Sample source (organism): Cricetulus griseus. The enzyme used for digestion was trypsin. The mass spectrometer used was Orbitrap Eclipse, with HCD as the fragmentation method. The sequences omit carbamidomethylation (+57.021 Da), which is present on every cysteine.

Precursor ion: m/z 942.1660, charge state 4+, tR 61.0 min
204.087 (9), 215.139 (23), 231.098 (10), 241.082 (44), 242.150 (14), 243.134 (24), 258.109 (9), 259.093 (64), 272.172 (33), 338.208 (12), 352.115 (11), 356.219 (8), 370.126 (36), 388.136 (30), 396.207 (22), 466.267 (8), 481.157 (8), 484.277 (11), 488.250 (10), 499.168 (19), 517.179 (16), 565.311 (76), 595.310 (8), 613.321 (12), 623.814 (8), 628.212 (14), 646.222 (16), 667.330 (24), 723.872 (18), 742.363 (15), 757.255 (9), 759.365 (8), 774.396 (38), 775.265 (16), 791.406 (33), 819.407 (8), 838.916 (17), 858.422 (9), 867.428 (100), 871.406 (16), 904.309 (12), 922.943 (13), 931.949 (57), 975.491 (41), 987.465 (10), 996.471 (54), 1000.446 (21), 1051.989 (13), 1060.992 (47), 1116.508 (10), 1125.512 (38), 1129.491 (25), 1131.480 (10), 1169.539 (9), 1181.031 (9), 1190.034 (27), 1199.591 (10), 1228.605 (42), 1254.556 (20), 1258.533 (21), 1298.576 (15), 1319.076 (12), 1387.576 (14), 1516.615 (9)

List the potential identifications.
ELLQEEEEEEEEEEEEGETLSRDPSPEPPSHK - 99%

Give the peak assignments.
a2 215.139, int. ET 231.098, int. EE-H2O 241.082, int. LQ 242.150, b2 243.134, int. QE 258.109, int. EE 259.093, b3-H2O 338.208, b3 356.219, int. EEE-H2O 370.126, int. EEE 388.136, y7(2+) 396.207, b4-H2O 466.267, b4 484.277, y9(2+) 488.250, int. EEEE 517.179, y5 565.311, b5-H2O 595.310, b5 613.321, y11(2+) 623.814, y12(2+) 667.330, y13(2+) 723.872, b6 742.363, y14(2+) 774.396, y7 791.406, y15(2+) 838.916, y16-H2O(2+) 858.422, y16(2+) 867.428, b7 871.406, y17-H2O(2+) 922.943, y17(2+) 931.949, y9 975.491, y18-H2O(2+) 987.465, y18(2+) 996.471, b8 1000.446, y19-H2O(2+) 1051.989, y19(2+) 1060.992, y20-H2O(2+) 1116.508, y20(2+) 1125.512, b9 1129.491, y21-H2O(2+) 1181.031, y21(2+) 1190.034, y11-H2O 1228.605, y22(2+) 1254.556, b10 1258.533, y23(2+) 1319.076, b11 1387.576, b12 1516.615

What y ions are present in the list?
y5, y7, y9, y11, y12, y13, y14, y15, y16, y17, y18, y19, y20, y21, y22 and y23.

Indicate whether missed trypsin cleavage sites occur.
No cut occurred after R22, so the count is 1.